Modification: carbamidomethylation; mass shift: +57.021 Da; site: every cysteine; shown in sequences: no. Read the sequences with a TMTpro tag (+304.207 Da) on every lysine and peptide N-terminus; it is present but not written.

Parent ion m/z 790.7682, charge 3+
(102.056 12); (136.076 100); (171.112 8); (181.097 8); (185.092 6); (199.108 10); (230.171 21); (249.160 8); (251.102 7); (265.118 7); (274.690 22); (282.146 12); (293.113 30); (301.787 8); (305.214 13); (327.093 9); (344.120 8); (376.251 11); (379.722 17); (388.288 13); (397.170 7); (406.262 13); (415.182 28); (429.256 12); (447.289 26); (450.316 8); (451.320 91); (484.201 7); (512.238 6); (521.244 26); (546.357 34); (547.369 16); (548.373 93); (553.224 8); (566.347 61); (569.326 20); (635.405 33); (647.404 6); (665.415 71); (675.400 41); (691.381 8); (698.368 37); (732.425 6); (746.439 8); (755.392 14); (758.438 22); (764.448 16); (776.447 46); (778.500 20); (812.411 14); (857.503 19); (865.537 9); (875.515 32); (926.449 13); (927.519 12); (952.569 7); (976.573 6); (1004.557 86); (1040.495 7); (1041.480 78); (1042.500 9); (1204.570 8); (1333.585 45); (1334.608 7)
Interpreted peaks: 102.06 is imm. E, 305.21 is intact tag, 376.25 is b1, 415.18 is int PTTD, 447.29 is b2, 451.32 is y1, 546.36 is b3, 566.35 is y2, 647.40 is y3-H2O, 665.42 is y3, 675.40 is b4, 758.44 is b5-H2O, 776.45 is b5, 778.50 is y4, 857.50 is b6-H2O, 865.54 is y5, 875.52 is b6, 952.57 is y6, 1004.56 is b7
What it could be:
  AAVETVEPTTDSSIVDK | firm
Modifications: only the fixed ones
Chemical formula: C90[13C]14H174N20[15N]4O37
Explained intensity: 43%
Backbone bonds with an ion: 13 of 16
Specificity: one end was not made by the enzyme
Stretches of unproven order: P8-D11

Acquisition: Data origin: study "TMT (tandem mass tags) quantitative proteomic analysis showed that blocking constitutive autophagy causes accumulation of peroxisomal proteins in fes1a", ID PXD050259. The sample originates from Arabidopsis thaliana. Sample conditions: material: seedlings; medium: MS solid medium. Enzyme used for proteolysis: trypsin. Recorded with HCD fragmentation (instrument: Q Exactive HF).